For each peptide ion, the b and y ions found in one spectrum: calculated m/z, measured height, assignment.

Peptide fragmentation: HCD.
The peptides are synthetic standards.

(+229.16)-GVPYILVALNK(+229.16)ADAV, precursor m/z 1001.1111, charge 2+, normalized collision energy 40
287.192 100 b1
386.260 98 b2
483.313 5 b3
646.376 33 b4
732.445 11 y5
759.460 27 b5
814.021 2 b11++
846.488 12 y6
872.544 19 b6
907.053 7 b13++
942.572 2 b14++
959.572 10 y7
971.613 12 b7
1030.609 15 y8
1042.650 8 b8
1129.678 8 y9
1155.734 3 b9
1242.762 7 y10
1269.777 2 b10
1355.846 3 y11
1615.962 4 y13

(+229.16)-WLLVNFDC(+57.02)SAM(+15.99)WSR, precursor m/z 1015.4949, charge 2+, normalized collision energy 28
175.119 20 y1
262.151 10 y2
416.250 95 b1
448.230 11 y3
529.334 94 b2
595.266 5 y4
642.418 100 b3
666.303 5 y5
741.486 91 b4
753.335 6 y6
855.529 25 b5
913.365 66 y7
1002.597 16 b6
1028.392 11 y8
1117.624 52 b7
1175.461 9 y9
1289.504 28 y10
1388.572 16 y11
1435.724 6 b10
1501.656 14 y12
1614.740 9 y13

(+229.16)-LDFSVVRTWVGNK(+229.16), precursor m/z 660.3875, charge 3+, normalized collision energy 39
323.708 1 y4++
343.254 25 b1
376.276 28 y1
458.281 83 b2
490.319 15 y2
523.813 33 b7++
545.322 7 y7++
547.340 100 y3
574.337 5 b8++
594.856 4 y8++
605.350 11 b3
644.390 6 y9++
646.409 60 y4
667.377 9 b9++
687.906 13 y10++
692.382 27 b4
716.911 6 b10++
745.422 4 b11++
761.441 88 y11++
791.450 35 b5
802.443 7 b12++
818.954 33 y12++
832.488 20 y5
890.518 21 b6
933.536 19 y6

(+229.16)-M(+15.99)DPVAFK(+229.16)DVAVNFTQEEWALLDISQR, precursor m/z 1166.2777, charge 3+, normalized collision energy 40
175.119 27 y1
303.178 6 y2
377.206 4 b1
390.210 15 y3
492.233 20 b2
503.294 100 y4
618.321 15 y5
632.362 1 b7++
688.354 3 b4
689.876 11 b8++
731.405 14 y6
739.410 4 b9++
759.391 3 b5
774.928 6 b10++
824.463 3 b11++
844.489 15 y7
881.484 3 b12++
906.459 1 b6
915.526 18 y8
1005.542 1 b14++
1101.605 24 y9
1230.648 13 y10
1296.187 1 y20++
1359.690 8 y11
1487.749 4 y12
1588.797 4 y13
1735.865 3 y14
1849.908 3 y15

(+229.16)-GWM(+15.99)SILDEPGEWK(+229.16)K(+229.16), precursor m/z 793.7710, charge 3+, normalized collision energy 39
287.192 24 b1
367.270 4 y2++
376.276 31 y1
460.310 28 y3++
473.271 21 b2
524.831 6 y4++
553.342 4 y5++
601.869 100 y6++
620.306 7 b3
666.390 43 y7++
707.338 8 b4
723.903 9 y8++
733.534 10 y2
780.445 6 y9++
820.422 7 b5
836.987 7 y10++
880.503 6 y11++
919.613 8 y3
933.507 2 b6
1105.677 4 y5
1202.730 14 y6
1331.772 2 y7
1446.799 2 y8
1559.883 1 y9

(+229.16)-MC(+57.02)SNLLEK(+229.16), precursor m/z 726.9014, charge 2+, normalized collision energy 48
361.211 61 b1
376.276 59 y1
505.318 28 y2
521.241 37 b2
608.273 30 b3
618.402 19 y3
722.316 100 b4
731.486 8 y4
835.400 28 b5
845.529 4 y5
948.484 9 b6
1077.527 5 b7

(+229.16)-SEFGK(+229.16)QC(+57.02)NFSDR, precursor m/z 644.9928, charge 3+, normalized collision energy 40
175.119 100 y1
290.146 5 y2
317.202 14 b1
377.178 7 y3
446.245 30 b2
504.300 24 b5++
524.246 9 y4
568.329 17 b6++
593.313 10 b3
638.289 7 y5
642.322 2 y8++
648.345 9 b7++
650.335 9 b4
670.833 6 y9++
705.366 22 b8++
744.367 9 y10++
778.900 4 b9++
798.320 10 y6
808.888 5 y11++
879.930 24 b11++
926.378 8 y7
1340.658 2 y9
1487.726 1 y10

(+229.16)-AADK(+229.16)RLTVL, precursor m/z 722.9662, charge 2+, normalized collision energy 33
231.170 2 y2
301.207 8 b1
372.244 3 b2
479.834 100 y6++
487.271 57 b3
500.819 12 b5++
537.348 3 y7++
557.361 5 b6++
572.866 2 y8++
601.403 2 y5
607.885 13 b7++
657.419 20 b8++
958.661 27 y6
1073.688 2 y7